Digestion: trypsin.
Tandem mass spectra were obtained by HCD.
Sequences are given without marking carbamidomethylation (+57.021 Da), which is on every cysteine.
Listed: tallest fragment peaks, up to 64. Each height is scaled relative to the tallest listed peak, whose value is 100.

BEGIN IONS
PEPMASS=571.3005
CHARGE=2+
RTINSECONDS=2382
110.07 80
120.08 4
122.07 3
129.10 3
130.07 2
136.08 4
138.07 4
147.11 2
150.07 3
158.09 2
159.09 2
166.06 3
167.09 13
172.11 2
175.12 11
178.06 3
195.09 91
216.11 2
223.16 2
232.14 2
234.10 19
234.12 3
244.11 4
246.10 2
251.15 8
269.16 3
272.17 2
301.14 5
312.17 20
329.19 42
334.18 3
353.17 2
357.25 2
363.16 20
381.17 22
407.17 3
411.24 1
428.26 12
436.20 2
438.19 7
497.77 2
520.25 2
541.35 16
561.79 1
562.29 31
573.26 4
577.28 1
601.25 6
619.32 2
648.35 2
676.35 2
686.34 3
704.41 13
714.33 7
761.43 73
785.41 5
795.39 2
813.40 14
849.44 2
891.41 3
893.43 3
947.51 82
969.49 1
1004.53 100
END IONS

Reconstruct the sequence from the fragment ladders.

A precursor at m/z 571.3005 with charge 2+ means a neutral mass of 1140.586 Da.

y-ion series, C-terminus onward, starting at 19.018 (water plus a proton):
y1 175.12: +156.10 = R
y2 232.14: +57.02 = G
y3 329.19: +97.05 = P
y4 428.26: +99.07 = V
y5 541.35: +113.09 = L/I
y6 704.41: +163.06 = Y
y7 761.43: +57.02 = G
y8 947.51: +186.08 = W
y9 1004.53: +57.02 = G
From the end of the y ladder to the whole peptide (MH+): 137.06 = H

b series, read from the N-terminus, beginning at a proton (1.007):
b2 195.09: +194.08 = tentatively G + H, order unknown
b3 381.17: +186.08 = W
b4 438.19: +57.02 = G
b5 601.25: +163.06 = Y
b6 714.33: +113.08 = L/I
b7 813.40: +99.07 = V
Taking water and the last b ion from MH+ leaves 310.18 = a gap, left open

It matches HGWGYLVPGR, which is 1140.583 Da by calculation. The ladders do not distinguish L from I.

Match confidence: 99%
Fragment matches: y(1)+ (175.12), y(2)+ (232.14), y(3)+ (329.19), y(4)+ (428.26), y(5)+ (541.35), y(6)+ (704.41), y(7)+ (761.43), y(8)+ (947.51), y(9)+ (1004.53), b(2)+ (195.09), b(3)+ (381.17), b(4)+ (438.19), b(5)+ (601.25), b(6)+ (714.33), b(7)+ (813.40), y(1)-NH3+ (158.09), y(3)-NH3+ (312.17), y(4)-NH3+ (411.24), b(3)-H2O+ (363.16), b(7)-H2O+ (795.39), a(2)+ (167.09), a(3)+ (353.17), a(5)+ (573.26), a(6)+ (686.34), a(7)+ (785.41), parent-H2O++ (562.29), int. GW-CO (216.11), int. GW (244.11), int. GYL (334.18), int. WGY (407.17), int. WGYL (520.25), imm. H (110.07), imm. Y (136.08), imm. W (159.09)